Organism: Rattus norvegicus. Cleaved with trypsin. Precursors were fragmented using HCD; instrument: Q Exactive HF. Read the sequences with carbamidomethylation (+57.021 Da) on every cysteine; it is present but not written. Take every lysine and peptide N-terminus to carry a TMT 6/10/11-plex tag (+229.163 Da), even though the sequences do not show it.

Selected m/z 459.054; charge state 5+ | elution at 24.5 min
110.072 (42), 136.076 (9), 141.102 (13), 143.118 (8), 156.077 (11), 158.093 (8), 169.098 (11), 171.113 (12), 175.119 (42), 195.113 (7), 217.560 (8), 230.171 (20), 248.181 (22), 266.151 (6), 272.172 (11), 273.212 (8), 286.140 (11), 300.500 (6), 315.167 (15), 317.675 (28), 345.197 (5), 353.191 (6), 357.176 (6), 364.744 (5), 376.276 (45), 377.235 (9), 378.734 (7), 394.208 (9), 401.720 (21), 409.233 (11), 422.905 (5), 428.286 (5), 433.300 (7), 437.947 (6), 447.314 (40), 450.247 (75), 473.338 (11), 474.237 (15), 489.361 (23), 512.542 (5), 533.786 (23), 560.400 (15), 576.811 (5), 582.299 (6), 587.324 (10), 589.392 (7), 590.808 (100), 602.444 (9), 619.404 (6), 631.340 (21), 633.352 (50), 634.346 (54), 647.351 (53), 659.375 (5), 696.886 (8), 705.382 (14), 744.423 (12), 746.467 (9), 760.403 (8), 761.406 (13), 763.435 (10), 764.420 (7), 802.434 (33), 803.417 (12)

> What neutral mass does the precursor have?
Evaluating 5 × (m/z − 1.00728) gives 2290.234 Da.

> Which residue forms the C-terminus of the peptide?
Arginine (R)

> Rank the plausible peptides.
- FPSHRPDNLVPPAPQHPR (0.99)

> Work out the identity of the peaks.
y1 (175.119); y2 (272.172); y3 (409.233); y5 (634.346); y5^2 (317.675); y6 (705.382); y6^2 (353.191); y7 (802.434); y7^2 (401.720); y8^2 (450.247); y8^3 (300.500); b1 (377.235); b7^2 (533.786); b8^2 (590.808); b8^3 (394.208); b9^2 (647.351); b10^2 (696.886); y1-17 (158.093); b8-17^2 (582.299); prec^3 (764.420); PA-28 internal (141.102); PA internal (169.098); PP internal (195.113); PPA internal (266.151); immonium H (110.072); cleaved tag (230.171)

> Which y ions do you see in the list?
y1, y2, y3, y5, y6, y7 and y8.

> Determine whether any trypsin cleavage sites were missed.
Missed cleavages: none.

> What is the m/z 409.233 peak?
Assignment for m/z 409.233: y3, i.e. the last 3 residues (HPR), charge 1+.